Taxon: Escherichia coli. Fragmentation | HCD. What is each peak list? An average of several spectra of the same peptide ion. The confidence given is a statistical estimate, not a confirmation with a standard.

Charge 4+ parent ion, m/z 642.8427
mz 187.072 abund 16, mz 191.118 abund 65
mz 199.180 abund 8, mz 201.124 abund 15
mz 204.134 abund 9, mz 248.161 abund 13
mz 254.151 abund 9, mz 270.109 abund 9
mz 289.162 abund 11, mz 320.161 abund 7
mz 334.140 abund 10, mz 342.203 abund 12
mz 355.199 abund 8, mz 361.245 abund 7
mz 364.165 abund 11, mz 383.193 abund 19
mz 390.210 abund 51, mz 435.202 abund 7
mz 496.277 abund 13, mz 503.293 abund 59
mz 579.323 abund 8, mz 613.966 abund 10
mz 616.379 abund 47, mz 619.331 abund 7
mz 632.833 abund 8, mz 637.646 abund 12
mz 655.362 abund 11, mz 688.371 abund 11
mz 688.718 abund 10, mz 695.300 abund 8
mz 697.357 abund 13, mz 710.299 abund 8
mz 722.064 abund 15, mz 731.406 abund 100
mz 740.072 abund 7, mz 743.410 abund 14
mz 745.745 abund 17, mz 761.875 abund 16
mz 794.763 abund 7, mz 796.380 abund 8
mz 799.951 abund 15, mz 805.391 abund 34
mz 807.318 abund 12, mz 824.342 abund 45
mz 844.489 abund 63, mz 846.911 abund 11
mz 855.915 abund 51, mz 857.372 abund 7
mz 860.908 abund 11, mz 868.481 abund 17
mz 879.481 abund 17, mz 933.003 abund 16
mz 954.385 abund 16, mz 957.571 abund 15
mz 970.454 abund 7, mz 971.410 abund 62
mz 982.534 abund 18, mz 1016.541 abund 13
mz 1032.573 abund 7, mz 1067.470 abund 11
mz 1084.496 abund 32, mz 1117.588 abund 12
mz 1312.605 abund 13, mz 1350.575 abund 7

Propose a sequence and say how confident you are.
1) DAFATVVEHLLTRPEVEIIAC(cam)GK, 99%

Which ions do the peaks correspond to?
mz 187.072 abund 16 [b2], mz 191.118 abund 65 [none]
mz 199.180 abund 8 [none], mz 201.124 abund 15 [none]
mz 204.134 abund 9 [y2], mz 248.161 abund 13 [none]
mz 254.151 abund 9 [none], mz 270.109 abund 9 [none]
mz 289.162 abund 11 [none], mz 320.161 abund 7 [none]
mz 334.140 abund 10 [b3], mz 342.203 abund 12 [none]
mz 355.199 abund 8 [none], mz 361.245 abund 7 [none]
mz 364.165 abund 11 [y3], mz 383.193 abund 19 [none]
mz 390.210 abund 51 [none], mz 435.202 abund 7 [y4]
mz 496.277 abund 13 [none], mz 503.293 abund 59 [none]
mz 579.323 abund 8 [y15+++], mz 613.966 abund 10 [none]
mz 616.379 abund 47 [none], mz 619.331 abund 7 [none]
mz 632.833 abund 8 [none], mz 637.646 abund 12 [none]
mz 655.362 abund 11 [y17+++], mz 688.371 abund 11 [none]
mz 688.718 abund 10 [none], mz 695.300 abund 8 [none]
mz 697.357 abund 13 [none], mz 710.299 abund 8 [none]
mz 722.064 abund 15 [y19+++], mz 731.406 abund 100 [none]
mz 740.072 abund 7 [none], mz 743.410 abund 14 [y13++]
mz 745.745 abund 17 [y20+++], mz 761.875 abund 16 [none]
mz 794.763 abund 7 [y21+++], mz 796.380 abund 8 [none]
mz 799.951 abund 15 [y14++], mz 805.391 abund 34 [none]
mz 807.318 abund 12 [none], mz 824.342 abund 45 [none]
mz 844.489 abund 63 [none], mz 846.911 abund 11 [none]
mz 855.915 abund 51 [none], mz 857.372 abund 7 [none]
mz 860.908 abund 11 [none], mz 868.481 abund 17 [y15++]
mz 879.481 abund 17 [none], mz 933.003 abund 16 [y16++]
mz 954.385 abund 16 [none], mz 957.571 abund 15 [none]
mz 970.454 abund 7 [none], mz 971.410 abund 62 [none]
mz 982.534 abund 18 [y17++], mz 1016.541 abund 13 [none]
mz 1032.573 abund 7 [none], mz 1067.470 abund 11 [none]
mz 1084.496 abund 32 [none], mz 1117.588 abund 12 [none]
mz 1312.605 abund 13 [none], mz 1350.575 abund 7 [none]

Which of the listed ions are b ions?
b2 and b3.

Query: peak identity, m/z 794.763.
Identity of m/z 794.763: y21+++ - the last 21 residues (FATVVEHLLTRPEVEIIACGK), charge 3+.

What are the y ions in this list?
y2, y3, y4, y13, y14, y15, y16, y17, y19, y20 and y21.

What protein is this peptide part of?
5-amino-6-(5-phospho-D-ribitylamino)uracil phosphatase YbjI (ybjI, P75809), residues 87 to 109.